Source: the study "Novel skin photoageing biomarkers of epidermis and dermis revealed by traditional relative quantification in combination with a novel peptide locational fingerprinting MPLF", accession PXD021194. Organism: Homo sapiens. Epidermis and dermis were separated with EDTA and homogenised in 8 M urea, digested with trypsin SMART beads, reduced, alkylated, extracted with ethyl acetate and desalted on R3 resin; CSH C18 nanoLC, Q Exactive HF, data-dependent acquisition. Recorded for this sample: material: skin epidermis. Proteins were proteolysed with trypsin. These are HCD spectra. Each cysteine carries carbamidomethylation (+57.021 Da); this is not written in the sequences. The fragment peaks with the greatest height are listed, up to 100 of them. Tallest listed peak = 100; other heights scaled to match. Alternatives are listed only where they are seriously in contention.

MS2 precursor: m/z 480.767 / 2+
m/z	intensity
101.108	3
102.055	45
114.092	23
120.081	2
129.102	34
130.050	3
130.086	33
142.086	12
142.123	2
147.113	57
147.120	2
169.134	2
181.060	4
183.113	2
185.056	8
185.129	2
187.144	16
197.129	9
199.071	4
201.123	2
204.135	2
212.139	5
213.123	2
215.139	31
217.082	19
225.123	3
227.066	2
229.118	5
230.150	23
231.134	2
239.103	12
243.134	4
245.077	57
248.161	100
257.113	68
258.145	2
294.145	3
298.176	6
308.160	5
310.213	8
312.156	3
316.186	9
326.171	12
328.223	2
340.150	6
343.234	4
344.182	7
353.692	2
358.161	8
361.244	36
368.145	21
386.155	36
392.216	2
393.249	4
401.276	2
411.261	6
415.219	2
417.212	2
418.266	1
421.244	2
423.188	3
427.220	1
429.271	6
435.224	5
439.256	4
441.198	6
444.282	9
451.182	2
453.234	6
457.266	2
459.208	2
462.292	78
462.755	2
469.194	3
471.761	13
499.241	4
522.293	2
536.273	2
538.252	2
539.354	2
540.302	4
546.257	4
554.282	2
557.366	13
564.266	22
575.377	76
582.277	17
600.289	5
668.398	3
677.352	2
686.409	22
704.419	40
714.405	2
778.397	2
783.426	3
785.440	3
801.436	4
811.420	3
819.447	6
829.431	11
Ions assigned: y1 at 147.113 | y2 at 248.161 | y3 at 361.244 | y5 at 575.377 | y6 at 704.419 | y7 at 819.447 | b1 at 142.086 | b2 at 257.113 | b3 at 386.155 | b5 at 600.289 | y1-H2O at 129.102 | y1-NH3 at 130.086 | y2-H2O at 230.150 | y2-NH3 at 231.134 | y3-H2O at 343.234 | y5-H2O at 557.366 | y6-H2O at 686.409 | y7-H2O at 801.436 | b2-H2O at 239.103 | b3-H2O at 368.145 | b4-H2O at 469.194 | b5-H2O at 582.277 | a1 at 114.092 | a2 at 229.118 | a3 at 358.161 | p-H2O^2 at 471.761 | TL-CO internal at 187.144 | TL-H2O internal at 197.129 | TL internal at 215.139 | DE-CO internal at 217.082 | DE-H2O internal at 227.066 | DE internal at 245.077 | TLI-H2O internal at 310.213 | ETL-H2O internal at 326.171 | TLI internal at 328.223 | ETL internal at 344.182 | TLIT internal at 429.271 | ETLI internal at 457.266 | DETL internal at 459.208 | imm K at 101.108 | imm E at 102.055
Rank 1: [Formyl]-IDETLITK
Chance of being right: 0.45
Also possible: [Formyl]-IDETLTIK - 0.20; [Formyl]-IDELTTIK - 0.05
These differ by one swap of neighbours.
Observed mass: 959.519 Da